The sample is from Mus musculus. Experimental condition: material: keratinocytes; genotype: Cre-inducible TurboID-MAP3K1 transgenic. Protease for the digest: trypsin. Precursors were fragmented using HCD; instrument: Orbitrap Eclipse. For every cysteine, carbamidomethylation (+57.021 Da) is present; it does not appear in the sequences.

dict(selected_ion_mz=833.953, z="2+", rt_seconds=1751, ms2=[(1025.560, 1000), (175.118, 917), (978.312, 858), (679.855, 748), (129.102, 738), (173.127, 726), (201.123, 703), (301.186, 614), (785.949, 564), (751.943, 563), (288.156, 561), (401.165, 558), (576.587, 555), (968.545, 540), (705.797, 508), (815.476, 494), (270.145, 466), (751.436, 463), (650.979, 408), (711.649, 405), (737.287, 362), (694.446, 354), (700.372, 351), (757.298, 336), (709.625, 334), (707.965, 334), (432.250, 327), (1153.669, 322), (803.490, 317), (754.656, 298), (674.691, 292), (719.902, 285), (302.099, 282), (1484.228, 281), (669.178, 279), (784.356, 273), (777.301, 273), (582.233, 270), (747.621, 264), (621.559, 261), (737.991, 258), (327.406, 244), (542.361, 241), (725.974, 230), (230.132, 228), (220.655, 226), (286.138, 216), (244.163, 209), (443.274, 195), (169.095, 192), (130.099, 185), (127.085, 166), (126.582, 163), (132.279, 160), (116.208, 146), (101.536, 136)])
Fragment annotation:
y10 1025.560
y1-H2O 129.102
a2 201.123
y3 301.186
b4 401.165
y9 968.545
y11 1153.669
y14++ 719.902
internal EGD 302.099
y5 542.361
b3 286.138
y2 244.163
Possible sequences:
  VEGDLKGPDVDIKGPK (99%)
PTMs: none; Theoretical neutral mass: 1665.8938 Da; Intensity explained: 26%; Bonds covered: 9 of 15; Protein match: AHNAK nucleoprotein (Ahnak, E9Q616); Neutral mass: 1665.891 Da